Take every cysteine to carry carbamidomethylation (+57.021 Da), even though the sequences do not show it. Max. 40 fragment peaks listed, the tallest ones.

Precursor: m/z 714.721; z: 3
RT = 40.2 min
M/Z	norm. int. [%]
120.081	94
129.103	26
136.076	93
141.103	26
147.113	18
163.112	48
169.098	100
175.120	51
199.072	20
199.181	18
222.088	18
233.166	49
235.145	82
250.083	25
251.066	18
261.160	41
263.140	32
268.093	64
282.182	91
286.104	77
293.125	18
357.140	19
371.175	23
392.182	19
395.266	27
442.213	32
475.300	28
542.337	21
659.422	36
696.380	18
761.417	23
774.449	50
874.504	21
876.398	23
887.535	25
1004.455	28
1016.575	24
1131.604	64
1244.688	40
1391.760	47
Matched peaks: 175.120 is y1 +R, 475.300 is y4 +ATK, 659.422 is y6 +AI, 774.449 is y7 +D, 887.535 is y8 +I, 1016.575 is y9 +E, 1131.604 is y10 +D, 1244.688 is y11 +I, 1391.760 is y12 +F, 696.380 is y12++, 286.104 is b2 +[+42.0106]-EN, 357.140 is b3 +A, 268.093 is b2-H2O, 141.103 is int. AP-CO, 169.098 is int. AP, 233.166 is int. IF-CO, 261.160 is int. IF, 282.182 is int. PAI, 395.266 is int. PAII, 542.337 is int. PAIIF, 120.081 is imm F
Best candidate: [+42.0106]-ENAPAIIFIDEIDAIATKR (likely)

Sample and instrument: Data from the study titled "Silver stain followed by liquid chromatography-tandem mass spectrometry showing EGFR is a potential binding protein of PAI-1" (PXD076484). In terms of species, the sample is from Homo sapiens. Sample details: strain: Panc-1; material: pancreatic ductal adenocarcinoma cells; treatment: pull-down with bait Flag-PAI-1; extract: anti-Flag immunoprecipitate. Peptides were generated by digestion with trypsin. For these measurements the instrument was Q Exactive Plus and fragmentation was done by HCD.